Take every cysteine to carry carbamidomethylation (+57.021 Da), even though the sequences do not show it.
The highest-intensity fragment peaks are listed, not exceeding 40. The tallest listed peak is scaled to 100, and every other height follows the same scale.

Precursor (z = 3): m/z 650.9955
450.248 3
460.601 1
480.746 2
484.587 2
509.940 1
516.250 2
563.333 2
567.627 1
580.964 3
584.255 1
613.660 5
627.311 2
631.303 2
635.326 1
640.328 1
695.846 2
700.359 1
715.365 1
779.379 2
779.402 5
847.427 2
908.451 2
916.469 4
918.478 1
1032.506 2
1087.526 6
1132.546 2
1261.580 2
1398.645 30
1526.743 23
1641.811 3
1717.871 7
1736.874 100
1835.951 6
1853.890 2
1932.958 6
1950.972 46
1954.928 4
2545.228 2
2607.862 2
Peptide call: DVPIKHETDHESLFQR (99%)
Mods: none
Precursor error: +2.6 ppm
Bond coverage: 11 of 15
Order not shown by the fragments: P3-I4, E11-S12, F14-R16
Labelled peaks:
y3 450.248
y8^2+ 516.250
y4 563.333
y10^2+ 631.303
y6 779.402
y7 916.469
y15^2+ 918.478
y9 1132.546
y10 1261.580
y11 1398.645
y12 1526.743
y14 1736.874
y15 1835.951
precursor 1950.972

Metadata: Material from Adineta vaga was analysed. Recorded for this sample: material: whole animal soluble protein extract. Proteins were digested with trypsin. Acquisition instrument: timsTOF Pro.